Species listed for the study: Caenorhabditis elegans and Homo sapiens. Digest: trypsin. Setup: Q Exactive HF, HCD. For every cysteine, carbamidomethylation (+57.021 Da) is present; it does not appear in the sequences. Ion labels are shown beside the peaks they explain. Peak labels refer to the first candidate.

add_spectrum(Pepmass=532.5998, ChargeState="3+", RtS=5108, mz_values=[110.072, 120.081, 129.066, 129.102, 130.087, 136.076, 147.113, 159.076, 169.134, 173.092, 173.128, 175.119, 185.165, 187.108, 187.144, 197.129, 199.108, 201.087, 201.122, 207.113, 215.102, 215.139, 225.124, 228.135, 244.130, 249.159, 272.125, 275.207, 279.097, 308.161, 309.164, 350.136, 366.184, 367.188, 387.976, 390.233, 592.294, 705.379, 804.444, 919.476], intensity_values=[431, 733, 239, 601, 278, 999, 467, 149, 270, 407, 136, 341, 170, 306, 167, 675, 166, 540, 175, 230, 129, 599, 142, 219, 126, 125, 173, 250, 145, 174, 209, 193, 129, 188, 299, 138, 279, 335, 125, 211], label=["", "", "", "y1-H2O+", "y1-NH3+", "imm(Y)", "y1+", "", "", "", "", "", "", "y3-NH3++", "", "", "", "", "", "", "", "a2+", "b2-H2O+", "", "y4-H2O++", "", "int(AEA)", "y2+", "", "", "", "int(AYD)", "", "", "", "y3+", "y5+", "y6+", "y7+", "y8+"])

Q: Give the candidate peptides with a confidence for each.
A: EIAEAYDVLSDDKK
Confidence: 99%

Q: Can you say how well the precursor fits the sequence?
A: Theory gives m/z 532.5982; the error is then +3.1 ppm.

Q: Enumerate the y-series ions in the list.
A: y1, y2, y3, y5, y6, y7 and y8.

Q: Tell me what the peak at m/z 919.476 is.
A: The peak at m/z 919.476 is y8+: the last 8 residues (DVLSDDKK), charge 1+.